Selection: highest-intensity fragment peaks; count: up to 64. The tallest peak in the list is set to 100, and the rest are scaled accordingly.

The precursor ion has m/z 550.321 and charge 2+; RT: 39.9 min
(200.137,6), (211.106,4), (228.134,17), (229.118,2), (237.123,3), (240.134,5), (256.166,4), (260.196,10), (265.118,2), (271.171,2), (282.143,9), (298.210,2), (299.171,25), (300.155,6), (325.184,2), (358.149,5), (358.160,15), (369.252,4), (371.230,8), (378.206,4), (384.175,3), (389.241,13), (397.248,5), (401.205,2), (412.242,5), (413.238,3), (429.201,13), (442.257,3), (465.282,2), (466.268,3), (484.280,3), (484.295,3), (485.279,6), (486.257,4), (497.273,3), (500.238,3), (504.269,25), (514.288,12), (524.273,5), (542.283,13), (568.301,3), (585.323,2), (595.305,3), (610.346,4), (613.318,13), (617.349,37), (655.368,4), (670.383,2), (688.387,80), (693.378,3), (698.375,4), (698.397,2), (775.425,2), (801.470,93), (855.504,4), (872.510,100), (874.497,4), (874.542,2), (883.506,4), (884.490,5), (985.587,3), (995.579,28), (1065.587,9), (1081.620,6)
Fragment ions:
y2 +LK	260.20
y3 +E	389.24
y4 +D	504.27
y5 +L	617.35
y6 +A	688.39
y7 +L	801.47
y8 +A	872.51
y9 +L	985.59
b2 +NL	228.13
b3 +A	299.17
y3-H2O	371.23
y4-H2O	486.26
y6-H2O	670.38
y9-H2O++	484.30
b2-NH3	211.11
b3-NH3	282.14
b5-H2O	465.28
b5-NH3	466.27
a2	200.14
internal LD	229.12
internal ALA	256.17
internal LAL	298.21
internal ALD	300.16
internal LDE	358.16
internal LALA	369.25
internal LALD	413.24
Leading candidate: NLALALDELK (99%)
Chemical formula: C49H86N12O16 | Monoisotopic mass: 1098.6285 Da | Explained intensity: 71% | Backbone bonds with an ion: 8 of 9 | Protein: prephenate dehydratase (CCNA_03028, A0A0H3CAK0) | Location: 252-261 | Taxon: Caulobacter vibrioides | Neutral mass: 1098.627 Da | Stretches of unproven order: L9-K10

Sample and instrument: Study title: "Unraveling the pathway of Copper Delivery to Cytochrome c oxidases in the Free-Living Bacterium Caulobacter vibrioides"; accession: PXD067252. Sample species: Caulobacter vibrioides NA1000. Sample details: strain: NA1000; material: whole cells. Digestion enzyme: trypsin. MS used: timsTOF Pro.